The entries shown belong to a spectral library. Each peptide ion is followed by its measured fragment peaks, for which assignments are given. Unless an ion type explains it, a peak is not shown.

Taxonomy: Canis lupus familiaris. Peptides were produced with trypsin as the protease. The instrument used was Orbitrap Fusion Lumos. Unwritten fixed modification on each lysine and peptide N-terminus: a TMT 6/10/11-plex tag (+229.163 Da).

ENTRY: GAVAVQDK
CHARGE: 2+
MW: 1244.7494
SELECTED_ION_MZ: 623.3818
   mass/charge      rel. int.     Annotation
       230.170            100    cleaved tag
       287.192             16             b1
       330.234             16             a2
       358.229             52             b2
       376.276             90             y1
       429.303             19             a3
       457.298             59             b3
       491.304             23             y2
       528.336             81             b4
       599.410             15             a5
       614.867             10 precursor-17(2+)
       619.362             41             y3
       627.404             39             b5
       718.430             26             y4
       755.463             27             b6
       789.469             38             y5
       870.492             59             b7
Probability: 99%

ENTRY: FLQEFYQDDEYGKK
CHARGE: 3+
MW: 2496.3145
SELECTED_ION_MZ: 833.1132
   mass/charge      rel. int.     Annotation
       120.080              9          imm F
       136.075             10          imm Y
       230.170            100    cleaved tag
       349.243             20             a1
       376.276             18             y1
       377.238             37             b1
       395.782              7         y3(2+)
       477.315             14         y4(2+)
       490.323             15             b2
       541.834             25         y5(2+)
       599.346             11         y6(2+)
       618.381             17             b3
       747.424             35             b4
       866.497              8             a5
       894.494             30             b5
       995.996             13     y12-17(2+)
      1057.547              7             b6
      1061.045             10        y13(2+)
      1312.713              9             y7
      1415.670             10             b9
Probability: 99%